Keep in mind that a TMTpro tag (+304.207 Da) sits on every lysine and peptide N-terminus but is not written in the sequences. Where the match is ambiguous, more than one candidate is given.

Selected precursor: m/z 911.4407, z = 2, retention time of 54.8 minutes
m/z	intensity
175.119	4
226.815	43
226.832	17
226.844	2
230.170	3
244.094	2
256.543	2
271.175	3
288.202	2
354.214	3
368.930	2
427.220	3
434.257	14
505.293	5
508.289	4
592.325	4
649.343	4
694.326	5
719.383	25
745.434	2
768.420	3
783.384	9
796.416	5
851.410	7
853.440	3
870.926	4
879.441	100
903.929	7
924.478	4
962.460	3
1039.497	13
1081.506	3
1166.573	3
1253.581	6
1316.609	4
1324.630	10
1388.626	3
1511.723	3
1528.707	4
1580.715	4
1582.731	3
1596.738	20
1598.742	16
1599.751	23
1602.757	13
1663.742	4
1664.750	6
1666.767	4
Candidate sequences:
1) EASGFGADYNAM[Oxidation]IR (prob. 99%)
Formula: C72[13C]7H121N19[15N]2O26S
Precursor error: -1.1 ppm
Share of listed intensity explained: 49%
Cleavages seen: 11 of 13
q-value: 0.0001
Neutral mass: 1820.867 Da
Residues whose order the peaks leave open: Y9-N10, A11-M12
Labelled peaks:
175.119	4	y1
226.815	43	n/a
226.832	17	n/a
226.844	2	n/a
230.170	3	n/a
244.094	2	n/a
256.543	2	n/a
271.175	3	y2-17
288.202	2	y2
354.214	3	n/a
368.930	2	n/a
427.220	3	n/a
434.257	14	b1
505.293	5	b2
508.289	4	n/a
592.325	4	b3
649.343	4	b4
694.326	5	n/a
719.383	25	y6-64
745.434	2	n/a
768.420	3	a5
783.384	9	y6
796.416	5	b5
851.410	7	n/a
853.440	3	b6
870.926	4	n/a
879.441	100	prec-64^2
903.929	7	n/a
924.478	4	b7
962.460	3	n/a
1039.497	13	b8
1081.506	3	n/a
1166.573	3	n/a
1253.581	6	n/a
1316.609	4	b10
1324.630	10	y13-64
1388.626	3	y13
1511.723	3	n/a
1528.707	4	n/a
1580.715	4	n/a
1582.731	3	n/a
1596.738	20	n/a
1598.742	16	n/a
1599.751	23	n/a
1602.757	13	n/a
1663.742	4	n/a
1664.750	6	n/a
1666.767	4	n/a

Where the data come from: The digest was prepared with trypsin. Spectra were acquired on Orbitrap Fusion Lumos.